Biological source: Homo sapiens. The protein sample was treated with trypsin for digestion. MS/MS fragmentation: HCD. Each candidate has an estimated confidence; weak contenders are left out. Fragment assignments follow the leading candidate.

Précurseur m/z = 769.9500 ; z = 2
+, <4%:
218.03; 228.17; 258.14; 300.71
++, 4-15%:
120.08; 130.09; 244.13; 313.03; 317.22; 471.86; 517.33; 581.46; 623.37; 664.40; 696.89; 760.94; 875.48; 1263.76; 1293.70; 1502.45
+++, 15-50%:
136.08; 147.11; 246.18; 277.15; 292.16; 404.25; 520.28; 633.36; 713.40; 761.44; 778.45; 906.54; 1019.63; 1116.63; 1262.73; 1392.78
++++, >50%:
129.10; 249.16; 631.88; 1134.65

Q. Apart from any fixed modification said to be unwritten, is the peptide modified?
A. No, none to report.

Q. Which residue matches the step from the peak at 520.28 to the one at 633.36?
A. The gap is 113.08, which matches leucine or isoleucine (L/I), residue mass 113.08.

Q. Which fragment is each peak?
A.
147.11	y1+
246.18	y2+
317.22	y3+
404.25	y4+
517.33	y5+
664.40	y6+
778.45	y7+
906.54	y8+
1019.63	y9+
1134.65	y10+
1262.73	y11+
631.88	y11++
713.40	y12++
277.15	b2+
520.28	b4+
633.36	b5+
761.44	b6+
875.48	b7+
1293.70	b11+
1392.78	b12+
696.89	b12++
129.10	y1-H2O+
130.09	y1-NH3+
228.17	y2-H2O+
1116.63	y10-H2O+
623.37	y11-NH3++
249.16	a2+
760.94	parent-H2O++
244.13	internal KD
258.14	internal SAV
292.16	internal YK
120.08	imm. F
136.08	imm. Y

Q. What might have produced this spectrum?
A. LYKDLKNFLSAVK (0.99)

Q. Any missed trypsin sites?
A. Cleavage was missed after K3 and K6, for a total of 2.